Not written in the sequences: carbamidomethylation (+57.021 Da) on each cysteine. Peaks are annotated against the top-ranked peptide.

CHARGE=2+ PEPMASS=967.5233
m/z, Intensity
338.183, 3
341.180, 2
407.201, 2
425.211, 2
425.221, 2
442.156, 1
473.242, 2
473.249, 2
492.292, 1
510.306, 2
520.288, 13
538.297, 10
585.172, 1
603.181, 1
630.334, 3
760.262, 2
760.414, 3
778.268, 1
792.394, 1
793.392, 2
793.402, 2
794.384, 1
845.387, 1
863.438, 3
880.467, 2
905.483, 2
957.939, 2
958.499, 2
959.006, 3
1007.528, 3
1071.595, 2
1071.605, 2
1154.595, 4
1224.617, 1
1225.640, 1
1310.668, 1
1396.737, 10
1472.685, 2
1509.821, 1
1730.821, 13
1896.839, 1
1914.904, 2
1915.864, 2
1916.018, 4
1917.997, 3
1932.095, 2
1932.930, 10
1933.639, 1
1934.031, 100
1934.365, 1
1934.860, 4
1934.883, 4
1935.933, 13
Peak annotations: 760.41 y(7) | 1071.60 y(10) | 1396.74 y(13) | 1509.82 y(14) | 338.18 b(3) | 425.21 b(4) | 538.30 b(5) | 863.44 b(8) | 880.47 b(17)²⁺ | 407.20 b(4)-H2O | 520.29 b(5)-H2O | 510.31 a(5) | 958.50 parent-H2O²⁺ | 959.01 parent-NH3²⁺ | 1934.03 parent
Possible peptides:
- SHLSIPNNPTLGGVLQMR	0.90
Modifications: none
Error: +6.0 ppm
Cleavages seen: 6 of 17
Protein: Uncharacterized protein (D1632_01875, A0A3M7LGT1)
Taxon: Chryseobacterium nematophagum
Observed mass: 1933.032 Da

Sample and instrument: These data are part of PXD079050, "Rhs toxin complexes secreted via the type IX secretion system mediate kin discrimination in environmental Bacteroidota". The sample was obtained from Chryseobacterium nematophagum. Conditions of this sample: material: culture supernatant (secreted proteins); time: overnight culture; extract: TCA precipitation. Proteins were subjected to digestion with trypsin. Acquisition instrument: timsTOF HT.